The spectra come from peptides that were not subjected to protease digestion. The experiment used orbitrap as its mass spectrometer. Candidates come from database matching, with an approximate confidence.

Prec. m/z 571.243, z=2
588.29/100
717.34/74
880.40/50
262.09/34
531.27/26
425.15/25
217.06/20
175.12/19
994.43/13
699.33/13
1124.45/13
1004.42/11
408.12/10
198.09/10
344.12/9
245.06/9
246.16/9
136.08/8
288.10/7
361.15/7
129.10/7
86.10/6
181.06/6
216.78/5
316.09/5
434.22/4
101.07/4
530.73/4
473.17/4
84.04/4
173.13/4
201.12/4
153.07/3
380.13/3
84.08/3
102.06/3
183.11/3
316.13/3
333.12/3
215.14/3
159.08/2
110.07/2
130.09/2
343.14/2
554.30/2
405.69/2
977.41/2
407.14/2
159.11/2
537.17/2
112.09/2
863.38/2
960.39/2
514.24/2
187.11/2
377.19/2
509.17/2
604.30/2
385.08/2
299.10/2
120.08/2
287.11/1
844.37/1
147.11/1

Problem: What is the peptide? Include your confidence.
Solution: M(ox)NYEGPGMAR, 0.99

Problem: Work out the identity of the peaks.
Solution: {"84.04": "imm(E-H2O)", "102.06": "imm(E)", "112.09": "imm(R-NH3)", "136.08": "imm(Y)", "175.12": "y(1)", "198.09": "b(2)-CH4SO", "245.06": "b(2)-NH3", "246.16": "y(2)", "262.09": "b(2)", "361.15": "b(3)-CH4SO", "377.19": "y(3)", "407.14": "b(3)-H2O", "408.12": "b(3)-NH3", "425.15": "b(3)", "434.22": "y(4)", "514.24": "y(5)-NH3", "531.27": "y(5)", "537.17": "b(4)-NH3", "588.29": "y(6)", "699.33": "y(7)-H2O", "717.34": "y(7)", "863.38": "y(8)-NH3", "880.40": "y(8)", "977.41": "y(9)-NH3"}